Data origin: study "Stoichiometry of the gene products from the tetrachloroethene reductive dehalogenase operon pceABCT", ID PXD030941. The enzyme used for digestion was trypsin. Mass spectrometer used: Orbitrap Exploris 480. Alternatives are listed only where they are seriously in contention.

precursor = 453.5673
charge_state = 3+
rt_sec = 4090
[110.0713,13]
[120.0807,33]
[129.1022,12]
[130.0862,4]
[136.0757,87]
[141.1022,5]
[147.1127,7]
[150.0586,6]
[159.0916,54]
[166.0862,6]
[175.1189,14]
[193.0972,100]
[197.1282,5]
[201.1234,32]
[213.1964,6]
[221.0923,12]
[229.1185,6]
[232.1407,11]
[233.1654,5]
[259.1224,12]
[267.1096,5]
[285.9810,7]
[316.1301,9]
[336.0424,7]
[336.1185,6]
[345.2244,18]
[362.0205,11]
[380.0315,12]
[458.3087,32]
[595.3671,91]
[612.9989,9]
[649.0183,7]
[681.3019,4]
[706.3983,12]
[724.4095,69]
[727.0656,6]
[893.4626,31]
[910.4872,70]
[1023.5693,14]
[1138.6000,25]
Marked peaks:
193.0972 → a(2)
595.3671 → y(5)
136.0757 → imm Y
910.4872 → y(7)
724.4095 → y(6)
159.0916 → imm W
458.3087 → y(4)
201.1234 → int. DL-CO
893.4626 → y(7)-NH3
1138.6000 → y(9)
345.2244 → y(3)
175.1189 → y(1)
1023.5693 → y(8)
110.0713 → imm H
706.3983 → y(6)-H2O
221.0923 → b(2)
232.1407 → y(2)
316.1301 → int. WE
229.1185 → int. DL
336.1185 → b(3)
267.1096 → int. EH
Plausible peptides:
* GYDLWEHLIGR	confident
PTMs: none; Explained intensity: 81%; Bonds covered: 9 of 10; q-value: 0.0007; Stretches of unproven order: G1-Y2